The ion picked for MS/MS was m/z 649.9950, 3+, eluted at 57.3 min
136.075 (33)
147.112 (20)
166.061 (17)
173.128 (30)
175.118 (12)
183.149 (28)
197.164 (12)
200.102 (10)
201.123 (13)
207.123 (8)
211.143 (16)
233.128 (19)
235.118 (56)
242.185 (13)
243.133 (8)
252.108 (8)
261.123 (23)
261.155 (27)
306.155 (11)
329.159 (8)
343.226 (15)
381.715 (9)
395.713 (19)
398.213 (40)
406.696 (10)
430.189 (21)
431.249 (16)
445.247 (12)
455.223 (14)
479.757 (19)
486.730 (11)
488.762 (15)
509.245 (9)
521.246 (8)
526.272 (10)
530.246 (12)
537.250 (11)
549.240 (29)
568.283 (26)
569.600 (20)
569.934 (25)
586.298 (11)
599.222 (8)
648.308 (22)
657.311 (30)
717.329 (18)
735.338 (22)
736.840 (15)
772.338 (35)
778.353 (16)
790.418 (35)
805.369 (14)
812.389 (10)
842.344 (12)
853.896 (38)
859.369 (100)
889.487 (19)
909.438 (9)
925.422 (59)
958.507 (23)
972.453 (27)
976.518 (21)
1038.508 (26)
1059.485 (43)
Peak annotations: 147.112 y1+ | 261.155 y2+ | 398.213 y3+ | 526.272 y4+ | 657.311 y5+ | 329.159 y5++ | 772.338 y6+ | 859.369 y7+ | 430.189 y7++ | 972.453 y8+ | 486.730 y8++ | 1059.485 y9+ | 530.246 y9++ | 736.840 y14++ | 805.369 y15++ | 537.250 y15+++ | 853.896 y16++ | 569.600 y16+++ | 242.185 b2+ | 790.418 b8+ | 395.713 b8++ | 889.487 b9+ | 445.247 b9++ | 976.518 b10+ | 488.762 b10++ | 509.245 y4-NH3+ | 842.344 y7-NH3+ | 521.246 y9-H2O++ | 958.507 b10-H2O+ | 479.757 b10-H2O++ | 173.128 int. SL-CO | 183.149 int. LP-CO | 201.123 int. SL | 207.123 int. PH-CO | 211.143 int. LP | 235.118 int. PH | 252.108 int. HN | 306.155 int. PHA | 549.240 int. PHAGGE | 569.934 y16+++ isotope
Leading candidate: KLPHAGGEVSLSDMQHNK, 0.99
PTMs: none; Elemental formula: C82H134N26O27S; Theoretical neutral mass: 1946.9632 Da; Precursor error: -0.0 ppm; Intensity explained: 68%; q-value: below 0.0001; Species: Sparus aurata; Neutral mass: 1946.963 Da; Order not shown by the fragments: K1-L2, A5-E8

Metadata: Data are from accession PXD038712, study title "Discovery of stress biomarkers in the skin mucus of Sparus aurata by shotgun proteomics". Sampled organism(s): Sparus aurata. Conditions of this sample: material: skin mucus; treatment: hypoxia. Proteins were subjected to digestion with trypsin. Run on Q Exactive.